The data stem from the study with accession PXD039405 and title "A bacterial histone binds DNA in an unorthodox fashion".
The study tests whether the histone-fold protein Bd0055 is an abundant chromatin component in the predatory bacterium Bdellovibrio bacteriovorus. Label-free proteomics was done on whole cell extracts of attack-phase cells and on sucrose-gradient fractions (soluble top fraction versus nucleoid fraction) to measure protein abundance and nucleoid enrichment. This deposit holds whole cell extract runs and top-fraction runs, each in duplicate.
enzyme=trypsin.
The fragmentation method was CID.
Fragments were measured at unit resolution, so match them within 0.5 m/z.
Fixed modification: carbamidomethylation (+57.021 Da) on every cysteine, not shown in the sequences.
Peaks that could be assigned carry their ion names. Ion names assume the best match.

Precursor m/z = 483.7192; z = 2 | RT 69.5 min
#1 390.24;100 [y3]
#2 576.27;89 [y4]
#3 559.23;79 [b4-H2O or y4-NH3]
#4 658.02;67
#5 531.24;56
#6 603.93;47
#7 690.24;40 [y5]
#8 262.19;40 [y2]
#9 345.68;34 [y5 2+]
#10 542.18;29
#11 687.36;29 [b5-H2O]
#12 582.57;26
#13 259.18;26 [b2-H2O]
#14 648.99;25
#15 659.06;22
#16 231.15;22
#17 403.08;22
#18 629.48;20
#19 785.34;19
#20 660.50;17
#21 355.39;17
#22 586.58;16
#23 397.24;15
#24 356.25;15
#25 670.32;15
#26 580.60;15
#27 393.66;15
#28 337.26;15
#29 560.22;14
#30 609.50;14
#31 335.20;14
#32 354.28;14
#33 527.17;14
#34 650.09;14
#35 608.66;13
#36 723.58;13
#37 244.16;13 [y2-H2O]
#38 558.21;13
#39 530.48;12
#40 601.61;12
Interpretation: EFNWQDK [firm]
PTMs: none | Molecular formula: C44H59N11O14 | Calculated monoisotopic mass: 965.4243 Da | Intensity explained: 41% | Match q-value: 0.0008 | Source protein: GTPase HflX (hflX, A0A1Z3N8V8) | Residues: 310-316